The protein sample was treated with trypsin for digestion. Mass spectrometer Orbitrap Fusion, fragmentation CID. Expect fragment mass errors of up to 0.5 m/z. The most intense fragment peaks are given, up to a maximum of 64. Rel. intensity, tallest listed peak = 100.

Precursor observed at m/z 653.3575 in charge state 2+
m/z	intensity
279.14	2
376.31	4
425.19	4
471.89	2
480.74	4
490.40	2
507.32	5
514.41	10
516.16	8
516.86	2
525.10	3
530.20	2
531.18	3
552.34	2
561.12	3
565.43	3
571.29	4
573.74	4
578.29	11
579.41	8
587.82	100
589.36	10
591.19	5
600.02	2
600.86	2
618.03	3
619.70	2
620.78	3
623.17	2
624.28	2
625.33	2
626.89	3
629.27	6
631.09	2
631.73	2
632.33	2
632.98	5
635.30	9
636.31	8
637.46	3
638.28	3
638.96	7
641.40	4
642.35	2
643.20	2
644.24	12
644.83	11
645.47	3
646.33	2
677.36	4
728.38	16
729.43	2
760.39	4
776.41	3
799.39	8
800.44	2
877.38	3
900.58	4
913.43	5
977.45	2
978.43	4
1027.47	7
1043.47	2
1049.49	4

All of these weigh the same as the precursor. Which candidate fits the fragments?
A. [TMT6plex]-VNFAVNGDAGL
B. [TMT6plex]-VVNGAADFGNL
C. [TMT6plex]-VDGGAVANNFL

Answer: C

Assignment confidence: almost certain, 99%
Annotated peaks:
y2 279.14
y4 507.32
y5 578.29
y6 677.36
y10 977.45
b5 629.27
b6 728.38
b7 799.39
b8 913.43
b9 1027.47
precursor-H2O++ 644.24
b6 iso1 729.43
b7 iso1 800.44